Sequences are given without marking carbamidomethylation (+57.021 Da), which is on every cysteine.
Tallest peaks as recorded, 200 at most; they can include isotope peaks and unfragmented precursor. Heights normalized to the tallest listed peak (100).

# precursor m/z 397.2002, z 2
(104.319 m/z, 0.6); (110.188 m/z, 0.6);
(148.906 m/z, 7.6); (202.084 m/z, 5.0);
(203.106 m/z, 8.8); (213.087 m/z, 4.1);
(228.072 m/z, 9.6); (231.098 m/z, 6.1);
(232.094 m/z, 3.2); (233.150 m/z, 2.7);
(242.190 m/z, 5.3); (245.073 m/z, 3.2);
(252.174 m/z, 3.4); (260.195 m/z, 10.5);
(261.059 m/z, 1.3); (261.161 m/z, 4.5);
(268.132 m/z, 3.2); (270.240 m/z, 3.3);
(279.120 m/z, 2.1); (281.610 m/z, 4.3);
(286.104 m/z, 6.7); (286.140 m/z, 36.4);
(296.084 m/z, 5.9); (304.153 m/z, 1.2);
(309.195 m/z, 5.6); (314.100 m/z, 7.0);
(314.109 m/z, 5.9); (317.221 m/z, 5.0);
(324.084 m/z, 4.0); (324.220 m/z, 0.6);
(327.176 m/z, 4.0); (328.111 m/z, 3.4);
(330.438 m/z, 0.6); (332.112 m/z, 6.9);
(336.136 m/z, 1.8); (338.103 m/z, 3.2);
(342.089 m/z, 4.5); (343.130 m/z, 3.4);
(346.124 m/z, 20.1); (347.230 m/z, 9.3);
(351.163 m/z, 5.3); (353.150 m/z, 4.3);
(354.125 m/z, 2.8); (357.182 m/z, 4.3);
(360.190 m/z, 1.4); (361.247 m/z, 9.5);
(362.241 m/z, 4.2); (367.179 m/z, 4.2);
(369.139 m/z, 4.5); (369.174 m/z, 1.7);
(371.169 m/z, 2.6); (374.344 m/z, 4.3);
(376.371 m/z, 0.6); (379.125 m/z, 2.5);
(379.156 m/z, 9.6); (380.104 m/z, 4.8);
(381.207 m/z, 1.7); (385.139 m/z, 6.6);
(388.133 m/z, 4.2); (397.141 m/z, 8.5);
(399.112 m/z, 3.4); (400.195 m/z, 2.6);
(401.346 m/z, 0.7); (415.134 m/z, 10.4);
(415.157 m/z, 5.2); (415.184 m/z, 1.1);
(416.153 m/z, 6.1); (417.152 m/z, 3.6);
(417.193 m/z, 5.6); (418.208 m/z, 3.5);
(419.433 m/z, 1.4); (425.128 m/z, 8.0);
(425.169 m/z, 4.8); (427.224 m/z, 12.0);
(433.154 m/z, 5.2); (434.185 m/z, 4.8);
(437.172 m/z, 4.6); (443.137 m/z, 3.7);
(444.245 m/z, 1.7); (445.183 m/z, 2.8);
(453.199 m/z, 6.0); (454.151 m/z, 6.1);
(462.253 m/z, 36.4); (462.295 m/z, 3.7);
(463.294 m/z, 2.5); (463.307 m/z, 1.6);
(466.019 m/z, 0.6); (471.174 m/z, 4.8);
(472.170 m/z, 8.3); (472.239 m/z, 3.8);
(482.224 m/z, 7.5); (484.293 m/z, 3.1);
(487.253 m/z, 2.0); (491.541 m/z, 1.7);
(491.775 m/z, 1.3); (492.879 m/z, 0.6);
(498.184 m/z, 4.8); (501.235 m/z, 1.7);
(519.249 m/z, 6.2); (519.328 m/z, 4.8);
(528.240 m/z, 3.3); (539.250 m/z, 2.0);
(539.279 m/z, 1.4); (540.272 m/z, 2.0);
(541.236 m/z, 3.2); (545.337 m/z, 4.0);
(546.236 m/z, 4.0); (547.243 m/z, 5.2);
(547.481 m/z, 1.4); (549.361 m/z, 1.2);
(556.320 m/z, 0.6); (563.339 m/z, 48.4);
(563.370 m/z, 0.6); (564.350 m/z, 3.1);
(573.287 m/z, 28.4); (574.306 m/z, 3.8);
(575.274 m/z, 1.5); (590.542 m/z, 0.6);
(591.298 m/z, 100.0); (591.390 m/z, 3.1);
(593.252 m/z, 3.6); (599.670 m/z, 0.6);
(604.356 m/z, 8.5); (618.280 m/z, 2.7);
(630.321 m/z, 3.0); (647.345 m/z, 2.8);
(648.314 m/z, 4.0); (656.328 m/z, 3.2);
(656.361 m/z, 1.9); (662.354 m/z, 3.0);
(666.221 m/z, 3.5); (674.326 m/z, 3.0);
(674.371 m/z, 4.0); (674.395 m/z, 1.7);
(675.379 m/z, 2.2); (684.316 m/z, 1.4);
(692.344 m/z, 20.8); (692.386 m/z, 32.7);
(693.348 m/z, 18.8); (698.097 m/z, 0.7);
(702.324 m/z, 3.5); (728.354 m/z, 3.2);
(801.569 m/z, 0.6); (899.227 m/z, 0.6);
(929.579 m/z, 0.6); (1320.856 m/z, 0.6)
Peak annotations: {"260.195": "y2", "347.230": "y3", "462.253": "y4", "591.298": "y5", "692.344": "y6", "203.106": "b2", "444.245": "y4-H2O", "573.287": "y5-H2O", "674.326": "y6-H2O", "304.153": "a3", "328.111": "int(TED-H2O)", "346.124": "int(TED)", "433.154": "int(TEDS)", "693.348": "y6 isotope"}
ID: TTEDSLK
How sure: 99%
Molecular formula: C32H56N8O15; Theoretical neutral mass: 792.3865 Da; Precursor error: -0.8 ppm; Explained intensity: 31%; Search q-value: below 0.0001

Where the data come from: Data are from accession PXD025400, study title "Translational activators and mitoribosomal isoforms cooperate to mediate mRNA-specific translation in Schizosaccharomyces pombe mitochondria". The material is from Schizosaccharomyces pombe 927. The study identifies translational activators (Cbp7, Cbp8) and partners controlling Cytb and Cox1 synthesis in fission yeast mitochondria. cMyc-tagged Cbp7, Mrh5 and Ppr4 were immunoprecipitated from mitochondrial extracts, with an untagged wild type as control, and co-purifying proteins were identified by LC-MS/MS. Sample conditions: material: mitochondria; extract: anti-cMyc immunoprecipitate. The protein sample was treated with trypsin for digestion. Recorded on timsTOF Pro.